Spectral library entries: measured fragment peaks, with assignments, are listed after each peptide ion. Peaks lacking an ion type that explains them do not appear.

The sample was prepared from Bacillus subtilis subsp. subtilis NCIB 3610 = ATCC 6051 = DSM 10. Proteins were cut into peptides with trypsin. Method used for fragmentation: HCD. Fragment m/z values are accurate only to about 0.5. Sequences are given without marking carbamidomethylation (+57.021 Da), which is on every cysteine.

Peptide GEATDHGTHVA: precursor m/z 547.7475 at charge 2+
258.07 27 b3
326.14 9 y3
359.15 14 b4
419.24 13 y8²⁺
453.84 100 b9²⁺
484.16 18 y5
503.18 34 b10²⁺
538.56 9 p-H2O²⁺
621.18 24 y6
622.23 9 y6 13C
736.37 18 y7
769.16 16 b8
837.17 9 y8
906.35 37 b9
907.18 13 b9 13C
908.22 22 y9
Conf.: 0.99

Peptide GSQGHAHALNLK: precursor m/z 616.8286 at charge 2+
260.23 36 y2
302.16 46 a4
357.17 24 y3-NH3
439.16 26 a5
467.18 24 b5
487.44 100 y4
538.17 28 b6
607.96 92 p-H2O²⁺
746.26 31 b8
766.37 27 y7
973.40 26 b10
Conf.: 0.99